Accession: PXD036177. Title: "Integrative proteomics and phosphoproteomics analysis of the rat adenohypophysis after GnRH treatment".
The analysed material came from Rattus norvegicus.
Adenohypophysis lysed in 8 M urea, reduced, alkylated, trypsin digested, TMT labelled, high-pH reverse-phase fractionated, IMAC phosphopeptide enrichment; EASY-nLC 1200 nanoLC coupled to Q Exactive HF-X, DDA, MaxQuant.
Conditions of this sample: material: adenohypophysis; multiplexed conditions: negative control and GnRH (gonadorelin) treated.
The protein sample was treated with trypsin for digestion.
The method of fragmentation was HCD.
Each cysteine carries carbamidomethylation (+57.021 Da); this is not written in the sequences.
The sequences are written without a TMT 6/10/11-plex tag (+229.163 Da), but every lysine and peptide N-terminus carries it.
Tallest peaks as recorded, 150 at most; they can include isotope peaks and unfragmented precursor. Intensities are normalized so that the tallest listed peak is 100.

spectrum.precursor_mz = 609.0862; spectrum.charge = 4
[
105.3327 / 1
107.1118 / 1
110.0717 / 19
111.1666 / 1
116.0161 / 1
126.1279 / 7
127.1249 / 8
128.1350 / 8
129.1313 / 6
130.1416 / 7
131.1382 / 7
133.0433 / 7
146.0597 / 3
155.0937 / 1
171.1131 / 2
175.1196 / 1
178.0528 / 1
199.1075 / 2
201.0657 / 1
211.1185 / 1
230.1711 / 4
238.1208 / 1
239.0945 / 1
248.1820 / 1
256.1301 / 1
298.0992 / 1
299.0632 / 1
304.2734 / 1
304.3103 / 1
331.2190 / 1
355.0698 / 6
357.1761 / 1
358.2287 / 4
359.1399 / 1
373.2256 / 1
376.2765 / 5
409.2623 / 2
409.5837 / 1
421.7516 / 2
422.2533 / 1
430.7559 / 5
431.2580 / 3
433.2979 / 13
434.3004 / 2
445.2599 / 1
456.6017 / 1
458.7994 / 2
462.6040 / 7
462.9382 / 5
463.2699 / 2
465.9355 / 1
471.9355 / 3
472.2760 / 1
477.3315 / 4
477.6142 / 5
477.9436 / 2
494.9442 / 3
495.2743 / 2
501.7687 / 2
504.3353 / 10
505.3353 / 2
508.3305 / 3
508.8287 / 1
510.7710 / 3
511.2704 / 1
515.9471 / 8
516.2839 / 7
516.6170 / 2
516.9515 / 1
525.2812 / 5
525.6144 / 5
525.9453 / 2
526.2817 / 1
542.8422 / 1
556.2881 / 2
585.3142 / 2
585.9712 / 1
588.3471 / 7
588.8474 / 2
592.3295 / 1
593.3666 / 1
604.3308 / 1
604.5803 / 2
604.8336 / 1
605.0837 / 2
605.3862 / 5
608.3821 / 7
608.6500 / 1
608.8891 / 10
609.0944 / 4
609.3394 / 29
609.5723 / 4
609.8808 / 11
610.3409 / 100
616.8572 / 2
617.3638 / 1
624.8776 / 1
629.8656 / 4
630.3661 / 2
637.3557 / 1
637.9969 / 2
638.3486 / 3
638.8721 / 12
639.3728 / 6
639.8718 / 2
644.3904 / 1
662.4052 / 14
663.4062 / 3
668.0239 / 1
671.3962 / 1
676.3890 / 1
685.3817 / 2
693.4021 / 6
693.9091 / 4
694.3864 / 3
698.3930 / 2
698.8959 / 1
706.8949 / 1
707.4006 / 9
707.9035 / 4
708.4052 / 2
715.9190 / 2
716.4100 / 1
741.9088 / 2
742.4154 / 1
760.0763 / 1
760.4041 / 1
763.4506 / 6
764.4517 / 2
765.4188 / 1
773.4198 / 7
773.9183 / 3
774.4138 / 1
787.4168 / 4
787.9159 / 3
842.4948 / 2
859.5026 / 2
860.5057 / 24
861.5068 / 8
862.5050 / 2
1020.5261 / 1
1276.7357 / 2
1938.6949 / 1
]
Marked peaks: y_1 376.2765, y_2 433.2979, y_3 504.3353, y_4 605.3862, y_5 662.4052, y_6 763.4506, y_7 860.5057, y_7^2+ 430.7559, y_8^2+ 510.7710, b_1 331.2190, b_3^2+ 409.2623, b_4^2+ 458.7994, b_5^2+ 508.3305, b_6^2+ 588.3471, b_7 1276.7357, b_7^2+ 638.8721, b_8^2+ 707.4006, b_8^3+ 471.9355, b_9^2+ 787.4168, b_9^3+ 525.2812, y_5-H2O 644.3904, y_6-H2O^2+ 373.2256, y_7-H2O 842.4948, y_7-H2O^2+ 421.7516, y_8-H2O^2+ 501.7687, b_7-H2O^2+ 629.8656, b_8-H2O^2+ 698.3930, p-H2O^4+ 604.5803, p-NH3^4+ 604.8336, internal PT-CO 171.1131, internal PT 199.1075, internal PTG-H2O 238.1208, internal PTG 256.1301, internal HC 298.0992, internal PTGT 357.1761, internal CPT 359.1399, immonium H 110.0717, immonium C(cam) 133.0433, cleaved tag 230.1711, reporter ion 126.1279, reporter ion 127.1249, reporter ion 128.1350, reporter ion 129.1313, reporter ion 130.1416, reporter ion 131.1382, y_7-H2O^2+ isotope 422.2533, y_7^2+ isotope 431.2580, y_2 isotope 434.3004, y_3 isotope 505.3353, b_5^2+ isotope 508.8287, y_8^2+ isotope 511.2704, b_9^3+ isotope 525.6144, b_9^3+ 2nd isotope 525.9453, b_9^3+ 3rd isotope 526.2817, b_6^2+ isotope 588.8474, p-NH3^4+ isotope 605.0837, b_7-H2O^2+ isotope 630.3661, b_7^2+ isotope 639.3728, b_7^2+ 2nd isotope 639.8718, y_5 isotope 663.4062, b_8-H2O^2+ isotope 698.8959, b_8^2+ isotope 707.9035, b_8^2+ 2nd isotope 708.4052, y_6 isotope 764.4517, b_9^2+ isotope 787.9159, y_7 isotope 861.5068, y_7 2nd isotope 862.5050
Assignment: TKEVVCTHCPTGTAGK (very high)
Modifications: only the fixed ones
Elemental formula: C95[13C]12H180N25[15N]3O31S2
Theoretical neutral mass: 2432.3124 Da
Precursor error: +1.3 ppm
Bond coverage: 14 of 15
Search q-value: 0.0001